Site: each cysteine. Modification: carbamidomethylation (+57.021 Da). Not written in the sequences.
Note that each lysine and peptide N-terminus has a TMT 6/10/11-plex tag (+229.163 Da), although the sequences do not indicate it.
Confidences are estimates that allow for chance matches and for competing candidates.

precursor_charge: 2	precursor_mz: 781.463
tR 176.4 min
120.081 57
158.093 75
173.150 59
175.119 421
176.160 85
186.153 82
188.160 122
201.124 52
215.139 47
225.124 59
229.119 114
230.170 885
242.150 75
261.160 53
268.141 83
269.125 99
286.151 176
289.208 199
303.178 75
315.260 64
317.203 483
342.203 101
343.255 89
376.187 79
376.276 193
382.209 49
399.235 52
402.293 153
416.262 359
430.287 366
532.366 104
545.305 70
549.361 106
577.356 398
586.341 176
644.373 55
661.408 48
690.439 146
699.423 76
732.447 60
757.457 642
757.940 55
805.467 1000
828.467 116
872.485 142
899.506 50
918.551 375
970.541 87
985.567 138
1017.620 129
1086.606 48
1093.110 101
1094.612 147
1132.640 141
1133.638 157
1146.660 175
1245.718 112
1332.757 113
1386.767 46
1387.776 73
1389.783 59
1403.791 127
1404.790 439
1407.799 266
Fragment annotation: 175.119 y1 +R, 303.178 y2 +Q, 416.262 y3 +L, 545.305 y4 +E, 644.373 y5 +V, 757.457 y6 +L, 872.485 y7 +D, 985.567 y8 +L, 1132.640 y9 +F, 1245.718 y10 +L, 317.203 b1 +S, 430.287 b2 +L, 577.356 b3 +F, 690.439 b4 +L, 805.467 b5 +D, 918.551 b6 +L, 1017.620 b7 +V, 1146.660 b8 +E, 158.093 y1-NH3, 286.151 y2-NH3, 399.235 y3-NH3, 289.208 a1, 402.293 a2, 549.361 a3, 201.124 int LD-CO, 229.119 int LD, 242.150 int LQ, 261.160 int LF, 342.203 int LDL, 376.187 int FLD, 120.081 imm F, 230.170 whole tag, 1133.638 y9 13C
Interpretation: SLFLDLVELQR [0.99]
Molecular formula: C69[13C]4H121N16[15N]O20 | Calculated monoisotopic mass: 1560.9078 Da | Bond coverage: 10 of 10 | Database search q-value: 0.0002 | Source protein: Peroxisomal acyl-coenzyme A oxidase 3 (ACOX3, O15254) | Position in protein: 372-382 | Stretches of unproven order: none
Probably mixed in: LNEIEAALRELEAEGVK [z=3] - 376.276 y1, 532.366 y3, 586.341 b3, 661.408 y4, 699.423 b4, 732.447 y5, 828.467 b5, 899.506 b6, 970.541 b7

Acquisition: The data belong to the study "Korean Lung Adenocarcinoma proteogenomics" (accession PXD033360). Organism of origin: Homo sapiens. Sample details: material: lung tissue; clinical group: never-smoker lung adenocarcinoma without EGFR or ALK alteration; extract: tryptic peptides, high-pH reversed-phase fraction, global proteome; fraction: 19. The digest was prepared with trypsin. Fragmentation was carried out by HCD, with Q Exactive as the instrument.